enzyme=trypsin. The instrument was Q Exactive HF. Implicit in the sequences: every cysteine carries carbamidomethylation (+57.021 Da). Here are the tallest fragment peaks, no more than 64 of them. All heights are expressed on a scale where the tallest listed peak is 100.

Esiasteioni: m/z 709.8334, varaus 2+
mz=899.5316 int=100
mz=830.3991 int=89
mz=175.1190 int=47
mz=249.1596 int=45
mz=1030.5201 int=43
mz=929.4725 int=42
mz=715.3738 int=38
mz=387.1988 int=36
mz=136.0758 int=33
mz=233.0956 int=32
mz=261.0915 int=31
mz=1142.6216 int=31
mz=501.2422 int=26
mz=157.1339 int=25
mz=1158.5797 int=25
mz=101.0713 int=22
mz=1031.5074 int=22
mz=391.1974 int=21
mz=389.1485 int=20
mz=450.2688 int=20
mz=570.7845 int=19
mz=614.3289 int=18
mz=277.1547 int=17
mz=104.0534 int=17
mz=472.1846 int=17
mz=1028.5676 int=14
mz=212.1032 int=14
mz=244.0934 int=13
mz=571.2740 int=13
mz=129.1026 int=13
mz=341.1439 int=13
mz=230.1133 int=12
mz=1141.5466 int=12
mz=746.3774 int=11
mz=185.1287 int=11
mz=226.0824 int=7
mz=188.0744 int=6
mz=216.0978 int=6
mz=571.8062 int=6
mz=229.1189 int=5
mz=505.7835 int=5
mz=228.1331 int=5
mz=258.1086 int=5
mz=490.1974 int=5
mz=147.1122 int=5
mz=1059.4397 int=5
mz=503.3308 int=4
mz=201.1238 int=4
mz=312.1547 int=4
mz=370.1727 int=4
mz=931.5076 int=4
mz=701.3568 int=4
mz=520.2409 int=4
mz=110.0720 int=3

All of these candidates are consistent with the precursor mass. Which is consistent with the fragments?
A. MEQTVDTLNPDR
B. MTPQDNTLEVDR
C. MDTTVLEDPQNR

It is A, MEQTVDTLNPDR.

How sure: high
Peak annotations: 830.40 = y7 | 175.12 = y1 | 1030.52 = y9 | 929.47 = y8 | 715.37 = y6 | 387.20 = y3 | 233.10 = a2 | 261.09 = b2 | 501.24 = y4 | 1158.58 = y10 | 101.07 = imm Q | 389.15 = b3 | 570.78 = y10-H2O²⁺ | 614.33 = y5 | 104.05 = imm M | 472.18 = b4-H2O | 212.10 = internal NP | 571.27 = y10-NH3²⁺ | 230.11 = internal QT | 1141.55 = y10-NH3 | 228.13 = internal LN | 258.11 = internal EQ | 490.20 = b4 | 201.12 = internal TV | 370.17 = y3-NH3